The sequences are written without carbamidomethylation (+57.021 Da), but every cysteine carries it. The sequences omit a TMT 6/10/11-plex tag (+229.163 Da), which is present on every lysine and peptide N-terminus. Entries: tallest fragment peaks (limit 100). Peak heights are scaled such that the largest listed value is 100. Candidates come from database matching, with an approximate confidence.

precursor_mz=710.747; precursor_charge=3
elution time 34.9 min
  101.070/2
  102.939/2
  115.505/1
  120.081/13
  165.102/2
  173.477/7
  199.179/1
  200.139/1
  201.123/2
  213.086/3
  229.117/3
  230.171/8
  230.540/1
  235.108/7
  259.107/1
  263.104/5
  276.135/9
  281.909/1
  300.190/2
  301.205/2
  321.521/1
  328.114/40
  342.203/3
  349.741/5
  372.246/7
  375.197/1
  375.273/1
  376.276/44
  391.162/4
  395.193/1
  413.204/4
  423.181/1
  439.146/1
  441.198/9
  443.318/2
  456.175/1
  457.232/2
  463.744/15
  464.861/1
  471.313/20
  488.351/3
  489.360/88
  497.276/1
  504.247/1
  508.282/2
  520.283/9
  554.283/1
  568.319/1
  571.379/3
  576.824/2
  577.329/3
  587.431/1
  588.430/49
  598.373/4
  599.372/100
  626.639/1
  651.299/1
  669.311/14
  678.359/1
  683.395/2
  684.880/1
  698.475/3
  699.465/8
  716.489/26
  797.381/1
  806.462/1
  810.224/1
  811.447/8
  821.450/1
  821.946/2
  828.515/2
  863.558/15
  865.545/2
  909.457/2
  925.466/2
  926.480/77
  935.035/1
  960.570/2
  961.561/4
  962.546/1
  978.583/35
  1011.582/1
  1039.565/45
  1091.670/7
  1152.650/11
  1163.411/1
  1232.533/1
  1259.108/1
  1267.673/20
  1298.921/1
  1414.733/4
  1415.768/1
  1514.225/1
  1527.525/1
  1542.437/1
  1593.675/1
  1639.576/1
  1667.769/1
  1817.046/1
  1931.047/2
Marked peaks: y1 +K at 376.28; y2 +L at 489.36; y3 +V at 588.43; y4 +Q at 716.49; y5 +F at 863.56; y6 +D at 978.58; y7 +I at 1091.67; b1 +A at 301.21; b2 +A at 372.25; b3 +V at 471.31; b4 +Q at 599.37; b6 +PD at 811.45; b7 +D at 926.48; b8 +L at 1039.57; b9 +I at 1152.65; b10 +D at 1267.67; b11 +F at 1414.73; y4-H2O at 698.48; y4-NH3 at 699.47; y6-H2O at 960.57; y6-NH3 at 961.56; y12-H2O++ at 821.45; y12-NH3++ at 821.95; b7-NH3 at 909.46; a3 at 443.32; a4 at 571.38; DL-CO internal at 201.12; PD internal at 213.09; DL internal at 229.12; DF-CO internal at 235.11; DF internal at 263.10; FQ internal at 276.14; PDD internal at 328.11; DLI internal at 342.20; DFQ internal at 391.16; PDDL internal at 441.20; QPDD internal at 456.18; DDLI internal at 457.23; IDFQ internal at 504.25; PDDLI internal at 554.28; PDDLID internal at 669.31; immonium Q at 101.07; immonium F at 120.08; tag ion at 230.17
ID: AAVQPDDLIDFQVLK
ID confidence: 99%
Theoretical neutral mass: 2129.2138 Da
Share of listed intensity explained: 86%
Bonds covered: 13 of 14

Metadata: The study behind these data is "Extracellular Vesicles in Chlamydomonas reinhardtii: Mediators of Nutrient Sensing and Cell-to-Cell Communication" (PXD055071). The sample analysed here came from Chlamydomonas reinhardtii. Sample details: material: extracellular vesicles from culture medium. Peptides were produced with trypsin as the protease. Tandem mass spectra were obtained on Orbitrap Fusion by means of HCD fragmentation.